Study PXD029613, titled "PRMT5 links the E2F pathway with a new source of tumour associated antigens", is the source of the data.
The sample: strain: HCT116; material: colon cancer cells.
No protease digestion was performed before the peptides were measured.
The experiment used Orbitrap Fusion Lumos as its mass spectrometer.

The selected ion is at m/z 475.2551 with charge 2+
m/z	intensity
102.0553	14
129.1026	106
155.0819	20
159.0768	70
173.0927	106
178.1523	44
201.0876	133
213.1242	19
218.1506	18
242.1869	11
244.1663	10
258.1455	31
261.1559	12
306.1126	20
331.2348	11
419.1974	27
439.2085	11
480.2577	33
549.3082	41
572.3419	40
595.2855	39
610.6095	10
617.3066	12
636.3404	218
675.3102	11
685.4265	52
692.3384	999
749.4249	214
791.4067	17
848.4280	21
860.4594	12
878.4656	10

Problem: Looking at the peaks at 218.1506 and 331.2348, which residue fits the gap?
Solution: The observed gap, 113.0842, agrees with the residue mass of leucine or isoleucine (L/I), 113.0841.

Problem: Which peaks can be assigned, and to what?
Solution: {"218.15": "y2+ +KA", "331.23": "y3+ +L", "549.31": "y5+ +AM(ox)", "636.34": "y6+ +S", "749.42": "y7+ +I", "878.47": "y8+ +E", "201.09": "b2+ +AE", "860.46": "b8+", "572.34": "y6-CH4SO+", "685.43": "y7-CH4SO+", "173.09": "a2+", "306.11": "int(SAM(ox))", "419.20": "int(ISAM(ox))", "102.06": "E immonium"}

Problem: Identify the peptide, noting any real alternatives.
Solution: AEISAM(ox)LKA (confidence 0.99)

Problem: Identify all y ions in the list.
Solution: y2, y3, y5, y6, y7 and y8.

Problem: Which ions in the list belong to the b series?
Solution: b2 and b8.